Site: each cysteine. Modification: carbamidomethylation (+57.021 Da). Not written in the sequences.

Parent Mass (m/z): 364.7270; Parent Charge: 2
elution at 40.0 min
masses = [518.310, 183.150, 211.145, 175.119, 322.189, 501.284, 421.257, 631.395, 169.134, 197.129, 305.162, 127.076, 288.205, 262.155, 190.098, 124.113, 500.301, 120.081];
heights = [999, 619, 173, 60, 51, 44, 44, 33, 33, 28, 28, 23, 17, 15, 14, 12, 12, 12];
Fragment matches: 120.081 immonium F, 169.134 int. PV-CO, 175.119 y(1), 183.150 a(2), 197.129 int. PV, 211.145 b(2), 305.162 y(2)-NH3, 322.189 y(2), 421.257 y(3), 500.301 y(4)-H2O, 501.284 y(4)-NH3, 518.310 y(4), 631.395 y(5)
ID: PLPVFR, 99%
Molecular formula: C36H57N9O7; Calculated monoisotopic mass: 727.4381 Da; Precursor error: +1.9 ppm

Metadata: Sample from Homo sapiens. Digestion protease: trypsin. Fragmentation technique: HCD.